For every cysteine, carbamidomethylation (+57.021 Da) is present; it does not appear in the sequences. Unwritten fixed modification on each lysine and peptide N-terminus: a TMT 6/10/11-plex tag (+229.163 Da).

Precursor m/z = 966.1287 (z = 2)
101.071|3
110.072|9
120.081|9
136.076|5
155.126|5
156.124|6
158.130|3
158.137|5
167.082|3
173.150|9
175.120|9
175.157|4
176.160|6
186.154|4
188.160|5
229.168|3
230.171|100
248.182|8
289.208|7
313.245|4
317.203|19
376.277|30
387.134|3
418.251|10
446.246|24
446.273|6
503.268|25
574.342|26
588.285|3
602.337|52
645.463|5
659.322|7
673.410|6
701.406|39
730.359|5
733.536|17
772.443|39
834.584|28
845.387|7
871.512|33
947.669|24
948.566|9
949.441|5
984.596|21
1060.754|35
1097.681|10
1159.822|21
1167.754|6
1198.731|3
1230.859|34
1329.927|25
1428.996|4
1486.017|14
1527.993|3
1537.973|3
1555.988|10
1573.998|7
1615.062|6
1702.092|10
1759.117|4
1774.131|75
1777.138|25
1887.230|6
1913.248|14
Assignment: SEGVVAVLLTKK [confident]
PTMs: only the fixed ones
Chemical formula: C80[13C]12H162N17[15N]3O23
Calculated mass: 1930.2435 Da
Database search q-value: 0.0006
Source protein: Fatty acid synthase (FASN, P49327)
Position in protein: 225-236
Peak identities:
101.071|3 ?
110.072|9 ?
120.081|9 ?
136.076|5 ?
155.126|5 ?
156.124|6 ?
158.130|3 ?
158.137|5 ?
167.082|3 ?
173.150|9 ?
175.120|9 ?
175.157|4 ?
176.160|6 ?
186.154|4 ?
188.160|5 ?
229.168|3 ?
230.171|100 intact tag
248.182|8 ?
289.208|7 a1
313.245|4 ?
317.203|19 b1
376.277|30 y1
387.134|3 ?
418.251|10 a2
446.246|24 b2
446.273|6 ?
503.268|25 b3
574.342|26 a4
588.285|3 ?
602.337|52 b4
645.463|5 ?
659.322|7 ?
673.410|6 a5
701.406|39 b5
730.359|5 ?
733.536|17 y2
772.443|39 b6
834.584|28 y3
845.387|7 ?
871.512|33 b7
947.669|24 y4
948.566|9 ?
949.441|5 ?
984.596|21 b8
1060.754|35 y5
1097.681|10 b9
1159.822|21 y6
1167.754|6 ?
1198.731|3 b10
1230.859|34 y7
1329.927|25 y8
1428.996|4 y9
1486.017|14 y10
1527.993|3 a11
1537.973|3 b11-H2O
1555.988|10 b11
1573.998|7 ?
1615.062|6 y11
1702.092|10 ?
1759.117|4 ?
1774.131|75 ?
1777.138|25 ?
1887.230|6 ?
1913.248|14 ?

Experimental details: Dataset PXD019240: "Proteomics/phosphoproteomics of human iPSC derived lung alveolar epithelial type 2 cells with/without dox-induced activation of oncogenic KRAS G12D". This sample is of Homo sapiens origin. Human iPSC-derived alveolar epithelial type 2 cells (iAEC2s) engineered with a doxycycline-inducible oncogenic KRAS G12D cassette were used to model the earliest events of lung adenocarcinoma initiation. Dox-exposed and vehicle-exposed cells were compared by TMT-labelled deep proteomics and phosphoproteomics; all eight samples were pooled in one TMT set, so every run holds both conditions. Recorded for this sample: strain: iPSC line with NKX2-1 GFP and SFTPC tdTomato reporters; material: iPSC-derived alveolar epithelial type 2 cells; genotype: doxycycline-inducible KRAS G12D in AAVS1; extract: whole proteome; tmt mix: doxycycline vs vehicle. Proteolytic enzyme: trypsin. Instrument of acquisition: Q Exactive HF-X. Note that fragments of known charge are reported as if singly charged.